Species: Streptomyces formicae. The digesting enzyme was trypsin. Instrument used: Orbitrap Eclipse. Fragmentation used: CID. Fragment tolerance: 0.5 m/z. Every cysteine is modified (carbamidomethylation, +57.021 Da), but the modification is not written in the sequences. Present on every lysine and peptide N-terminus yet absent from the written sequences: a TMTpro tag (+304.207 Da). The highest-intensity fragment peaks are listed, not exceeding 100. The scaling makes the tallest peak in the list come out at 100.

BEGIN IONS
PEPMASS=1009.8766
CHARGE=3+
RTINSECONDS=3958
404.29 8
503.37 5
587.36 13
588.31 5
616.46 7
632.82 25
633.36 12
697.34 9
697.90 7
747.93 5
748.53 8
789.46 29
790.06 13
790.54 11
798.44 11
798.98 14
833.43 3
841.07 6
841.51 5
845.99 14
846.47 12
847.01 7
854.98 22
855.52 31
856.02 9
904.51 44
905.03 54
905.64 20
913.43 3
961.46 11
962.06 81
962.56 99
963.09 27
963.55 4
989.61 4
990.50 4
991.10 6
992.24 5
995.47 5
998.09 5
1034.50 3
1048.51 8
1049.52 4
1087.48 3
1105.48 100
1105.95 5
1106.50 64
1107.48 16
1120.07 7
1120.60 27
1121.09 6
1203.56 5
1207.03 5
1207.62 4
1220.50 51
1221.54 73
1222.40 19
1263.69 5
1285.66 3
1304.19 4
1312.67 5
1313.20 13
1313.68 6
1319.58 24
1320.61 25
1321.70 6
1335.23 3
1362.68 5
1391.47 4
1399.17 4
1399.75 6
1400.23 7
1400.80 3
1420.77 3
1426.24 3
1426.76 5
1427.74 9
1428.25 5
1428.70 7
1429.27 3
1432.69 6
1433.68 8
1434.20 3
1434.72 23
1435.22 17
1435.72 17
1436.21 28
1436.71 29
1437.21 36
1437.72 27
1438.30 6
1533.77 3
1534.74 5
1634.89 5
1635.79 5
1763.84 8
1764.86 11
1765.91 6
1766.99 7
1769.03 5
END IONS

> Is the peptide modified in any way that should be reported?
None to report.

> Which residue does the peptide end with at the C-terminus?
Arginine, i.e. R.

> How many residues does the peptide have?
The peptide is 23 residues long.

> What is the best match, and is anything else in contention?
VVITKDETTIVDGSGDSDQVQGR [very strong, 99%]

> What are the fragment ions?
b1+ (404.29), b2+ (503.37), y5+ (587.36), y5+ iso1 (588.31), b3+ (616.46), b6++ (632.82), b7++ (697.34), b8++ (747.93), y7+ (789.46), b9++ (798.44), b10++ (854.98), b11++ (905.03), y9+ (961.46), b12++ (962.56), y10+ (1048.51), y10+ iso1 (1049.52), y11-H2O+ (1087.48), y11+ (1105.48), b16++ (1120.60), y12+ (1220.50), b18++ (1221.54), y22++ (1312.67), y13+ (1319.58), b22++ (1427.74), y14+ (1432.69), y15+ (1533.77), y16+ (1634.89), y16+ iso1 (1635.79), y17+ (1763.84), y17+ iso1 (1764.86)